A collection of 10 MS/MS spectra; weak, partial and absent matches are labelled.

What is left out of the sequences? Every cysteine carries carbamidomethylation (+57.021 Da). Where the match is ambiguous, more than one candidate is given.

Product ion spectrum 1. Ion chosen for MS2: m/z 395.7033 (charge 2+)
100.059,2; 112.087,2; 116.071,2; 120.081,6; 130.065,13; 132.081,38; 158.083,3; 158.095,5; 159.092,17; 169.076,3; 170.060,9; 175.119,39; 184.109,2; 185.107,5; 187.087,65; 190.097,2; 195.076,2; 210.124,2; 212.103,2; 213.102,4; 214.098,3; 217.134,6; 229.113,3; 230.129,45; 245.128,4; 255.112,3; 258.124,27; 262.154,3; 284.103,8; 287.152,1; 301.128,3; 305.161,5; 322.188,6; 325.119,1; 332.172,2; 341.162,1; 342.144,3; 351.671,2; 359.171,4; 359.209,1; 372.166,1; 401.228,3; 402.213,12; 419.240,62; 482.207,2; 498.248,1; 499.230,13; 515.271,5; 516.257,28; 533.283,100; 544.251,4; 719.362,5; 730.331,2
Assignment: unidentified

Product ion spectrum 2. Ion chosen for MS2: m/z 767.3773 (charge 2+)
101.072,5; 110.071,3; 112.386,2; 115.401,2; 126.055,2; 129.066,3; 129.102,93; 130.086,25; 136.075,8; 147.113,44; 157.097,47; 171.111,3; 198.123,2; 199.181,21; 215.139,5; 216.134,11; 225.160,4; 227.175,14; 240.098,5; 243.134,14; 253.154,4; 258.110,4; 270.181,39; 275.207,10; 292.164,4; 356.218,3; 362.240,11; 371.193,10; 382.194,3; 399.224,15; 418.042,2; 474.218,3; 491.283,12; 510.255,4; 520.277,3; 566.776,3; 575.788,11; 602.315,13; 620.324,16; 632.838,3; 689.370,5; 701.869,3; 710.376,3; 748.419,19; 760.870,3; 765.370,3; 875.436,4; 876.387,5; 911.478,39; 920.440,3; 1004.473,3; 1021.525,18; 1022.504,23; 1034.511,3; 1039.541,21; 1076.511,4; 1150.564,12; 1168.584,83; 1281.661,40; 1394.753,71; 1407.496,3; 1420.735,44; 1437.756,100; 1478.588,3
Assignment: no confident match

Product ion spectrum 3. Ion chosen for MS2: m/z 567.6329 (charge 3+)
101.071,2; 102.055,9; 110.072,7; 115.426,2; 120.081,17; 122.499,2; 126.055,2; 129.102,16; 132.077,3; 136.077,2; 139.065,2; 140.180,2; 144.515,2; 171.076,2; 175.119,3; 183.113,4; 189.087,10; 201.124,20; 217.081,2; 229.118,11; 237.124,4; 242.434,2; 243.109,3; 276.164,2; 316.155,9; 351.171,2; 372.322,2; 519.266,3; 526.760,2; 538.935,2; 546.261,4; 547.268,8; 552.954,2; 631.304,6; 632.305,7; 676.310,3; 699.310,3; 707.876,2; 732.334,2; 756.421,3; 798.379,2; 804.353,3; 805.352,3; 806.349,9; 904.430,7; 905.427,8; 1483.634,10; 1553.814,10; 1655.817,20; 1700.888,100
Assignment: unknown

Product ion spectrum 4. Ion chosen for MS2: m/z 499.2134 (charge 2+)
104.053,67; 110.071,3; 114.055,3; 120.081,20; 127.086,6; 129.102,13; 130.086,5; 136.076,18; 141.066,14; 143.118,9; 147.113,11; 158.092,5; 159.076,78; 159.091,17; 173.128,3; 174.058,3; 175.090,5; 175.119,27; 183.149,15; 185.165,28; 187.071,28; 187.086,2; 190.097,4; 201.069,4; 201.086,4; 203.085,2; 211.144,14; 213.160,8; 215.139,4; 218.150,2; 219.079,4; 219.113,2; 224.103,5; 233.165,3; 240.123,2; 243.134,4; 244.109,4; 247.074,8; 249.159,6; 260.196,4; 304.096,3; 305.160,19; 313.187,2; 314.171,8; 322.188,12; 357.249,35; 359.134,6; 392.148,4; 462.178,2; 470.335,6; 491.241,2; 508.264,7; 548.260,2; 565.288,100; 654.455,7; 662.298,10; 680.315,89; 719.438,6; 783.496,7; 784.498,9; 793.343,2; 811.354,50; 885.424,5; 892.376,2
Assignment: not identified

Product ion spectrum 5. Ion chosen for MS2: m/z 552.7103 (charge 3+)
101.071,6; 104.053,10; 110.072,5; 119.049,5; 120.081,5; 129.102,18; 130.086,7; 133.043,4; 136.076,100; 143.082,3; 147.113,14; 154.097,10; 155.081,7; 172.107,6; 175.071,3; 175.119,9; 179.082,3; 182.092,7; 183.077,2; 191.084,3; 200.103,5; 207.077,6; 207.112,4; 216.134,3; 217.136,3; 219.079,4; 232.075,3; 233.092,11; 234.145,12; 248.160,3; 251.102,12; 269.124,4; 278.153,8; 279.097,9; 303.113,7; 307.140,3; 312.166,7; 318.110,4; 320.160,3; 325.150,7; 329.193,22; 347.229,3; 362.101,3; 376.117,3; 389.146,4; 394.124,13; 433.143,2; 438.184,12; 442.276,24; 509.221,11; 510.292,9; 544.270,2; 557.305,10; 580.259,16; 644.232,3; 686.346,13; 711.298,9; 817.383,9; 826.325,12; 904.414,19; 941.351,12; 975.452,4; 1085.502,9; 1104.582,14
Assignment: no reliable match

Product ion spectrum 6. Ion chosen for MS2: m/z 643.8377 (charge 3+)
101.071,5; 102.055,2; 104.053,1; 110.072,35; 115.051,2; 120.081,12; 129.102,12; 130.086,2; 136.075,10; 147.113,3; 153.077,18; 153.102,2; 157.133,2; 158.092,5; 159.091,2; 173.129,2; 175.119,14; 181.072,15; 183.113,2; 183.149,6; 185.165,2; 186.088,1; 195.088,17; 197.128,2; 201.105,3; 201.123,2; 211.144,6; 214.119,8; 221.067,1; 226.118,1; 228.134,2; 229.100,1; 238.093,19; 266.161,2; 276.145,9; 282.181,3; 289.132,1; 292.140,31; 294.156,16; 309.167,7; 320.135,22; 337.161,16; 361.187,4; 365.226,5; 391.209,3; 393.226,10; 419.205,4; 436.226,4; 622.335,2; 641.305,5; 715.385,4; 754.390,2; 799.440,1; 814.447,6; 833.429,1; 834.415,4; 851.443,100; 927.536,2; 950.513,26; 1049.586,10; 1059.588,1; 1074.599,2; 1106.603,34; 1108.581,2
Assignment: unidentified

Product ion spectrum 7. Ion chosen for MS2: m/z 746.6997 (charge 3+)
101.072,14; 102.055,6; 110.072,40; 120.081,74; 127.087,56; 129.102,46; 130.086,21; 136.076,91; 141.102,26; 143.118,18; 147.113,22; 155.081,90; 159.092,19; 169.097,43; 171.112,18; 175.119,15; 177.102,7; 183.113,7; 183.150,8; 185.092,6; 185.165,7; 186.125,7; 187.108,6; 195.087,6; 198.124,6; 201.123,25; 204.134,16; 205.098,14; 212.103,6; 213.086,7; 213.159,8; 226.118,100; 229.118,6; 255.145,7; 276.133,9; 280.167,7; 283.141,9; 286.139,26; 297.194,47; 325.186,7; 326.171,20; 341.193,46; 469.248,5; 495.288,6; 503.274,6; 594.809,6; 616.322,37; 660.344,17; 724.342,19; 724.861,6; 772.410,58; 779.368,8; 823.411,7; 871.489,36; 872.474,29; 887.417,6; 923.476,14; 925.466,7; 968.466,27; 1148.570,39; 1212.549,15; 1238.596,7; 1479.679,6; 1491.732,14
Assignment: no peptide assigned

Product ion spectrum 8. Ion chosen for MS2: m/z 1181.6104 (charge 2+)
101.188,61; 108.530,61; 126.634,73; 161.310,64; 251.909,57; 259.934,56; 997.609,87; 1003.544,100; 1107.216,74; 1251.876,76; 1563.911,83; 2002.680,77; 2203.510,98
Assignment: SQRVM[Oxidation]VGDLEDINEMIIKQK
Probability correct: 0.25
Alternative assignments: SQRVMVGDLEDINEM[Oxidation]IIKQK (0.10); anything else (0.65)
Labelled peaks for the first candidate:
* 1003.544 = y8

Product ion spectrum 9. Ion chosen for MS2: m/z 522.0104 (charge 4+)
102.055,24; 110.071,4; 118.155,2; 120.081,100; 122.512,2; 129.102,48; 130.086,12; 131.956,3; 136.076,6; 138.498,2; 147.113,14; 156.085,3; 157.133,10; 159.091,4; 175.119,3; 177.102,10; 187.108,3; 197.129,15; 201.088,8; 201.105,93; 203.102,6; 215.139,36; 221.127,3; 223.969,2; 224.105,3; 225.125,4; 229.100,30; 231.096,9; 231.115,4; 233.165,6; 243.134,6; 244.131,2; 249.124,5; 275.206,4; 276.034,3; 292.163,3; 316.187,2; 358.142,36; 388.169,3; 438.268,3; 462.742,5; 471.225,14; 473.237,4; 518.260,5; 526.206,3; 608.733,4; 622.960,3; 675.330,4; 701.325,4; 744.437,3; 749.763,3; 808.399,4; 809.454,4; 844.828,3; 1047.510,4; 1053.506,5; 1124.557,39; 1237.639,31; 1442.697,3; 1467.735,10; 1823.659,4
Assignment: not identified

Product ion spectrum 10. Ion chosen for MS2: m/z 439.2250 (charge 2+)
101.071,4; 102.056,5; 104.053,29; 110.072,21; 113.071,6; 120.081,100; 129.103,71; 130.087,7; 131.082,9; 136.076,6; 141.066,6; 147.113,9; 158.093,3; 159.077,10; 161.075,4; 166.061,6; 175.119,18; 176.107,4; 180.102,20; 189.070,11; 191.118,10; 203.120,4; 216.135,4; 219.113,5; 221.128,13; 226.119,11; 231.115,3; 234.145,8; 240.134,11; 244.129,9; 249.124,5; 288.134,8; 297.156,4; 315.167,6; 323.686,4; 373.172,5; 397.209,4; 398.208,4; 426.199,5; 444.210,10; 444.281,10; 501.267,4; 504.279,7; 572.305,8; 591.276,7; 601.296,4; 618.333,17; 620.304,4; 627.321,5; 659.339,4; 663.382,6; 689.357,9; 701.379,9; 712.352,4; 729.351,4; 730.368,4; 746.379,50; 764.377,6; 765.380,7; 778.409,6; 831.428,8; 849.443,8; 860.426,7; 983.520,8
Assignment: no reliable match

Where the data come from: Source organism: Homo sapiens. The sample was digested using trypsin. The measurements were made on Q Exactive. Multiply charged fragments may be listed at their singly charged m/z, since the data were charge-deconvoluted.